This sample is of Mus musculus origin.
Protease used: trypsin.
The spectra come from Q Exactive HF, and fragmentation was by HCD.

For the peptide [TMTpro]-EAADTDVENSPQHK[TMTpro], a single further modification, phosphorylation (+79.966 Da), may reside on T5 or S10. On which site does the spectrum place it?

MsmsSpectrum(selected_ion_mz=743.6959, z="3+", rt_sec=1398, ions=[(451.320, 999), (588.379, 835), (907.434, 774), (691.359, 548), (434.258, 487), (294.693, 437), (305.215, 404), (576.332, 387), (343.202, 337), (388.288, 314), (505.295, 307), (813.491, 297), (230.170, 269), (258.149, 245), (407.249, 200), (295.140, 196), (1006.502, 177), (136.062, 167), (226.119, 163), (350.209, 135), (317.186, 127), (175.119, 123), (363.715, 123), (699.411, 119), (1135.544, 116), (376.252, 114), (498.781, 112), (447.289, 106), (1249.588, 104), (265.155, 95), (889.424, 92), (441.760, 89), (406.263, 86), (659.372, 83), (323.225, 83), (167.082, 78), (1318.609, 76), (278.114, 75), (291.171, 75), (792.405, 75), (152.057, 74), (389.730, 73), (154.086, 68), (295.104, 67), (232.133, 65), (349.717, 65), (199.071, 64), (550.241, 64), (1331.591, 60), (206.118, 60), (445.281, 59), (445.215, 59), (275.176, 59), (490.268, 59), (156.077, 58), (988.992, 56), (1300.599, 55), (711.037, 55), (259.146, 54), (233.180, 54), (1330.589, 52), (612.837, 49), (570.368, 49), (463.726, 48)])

It is S10, and not T5, that fits b6 at 907.434, b7 at 1006.502 and b8 at 1135.544. The site of modification is S10; the peptide is [TMTpro]-EAADTDVENS[Phospho]PQHK[TMTpro].

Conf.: 0.99
Fragment annotation: 226.119 PQ internal | 294.693 y2++ | 305.215 cleaved tag | 350.209 y3-NH3++ | 406.263 a1 | 407.249 y4++ | 434.258 b1 | 441.760 y5-H3PO4++ | 451.320 y1 | 498.781 y6-H3PO4++ | 505.295 b2 | 570.368 y2-H2O | 576.332 b3 | 588.379 y2 | 612.837 y8-H3PO4++ | 691.359 b4 | 699.411 y3-NH3 | 711.037 precursor-H3PO4+++ | 792.405 b5 | 813.491 y4 | 889.424 b6-H2O | 907.434 b6 | 1006.502 b7 | 1135.544 b8 | 1249.588 b9 | 1318.609 b10-H3PO4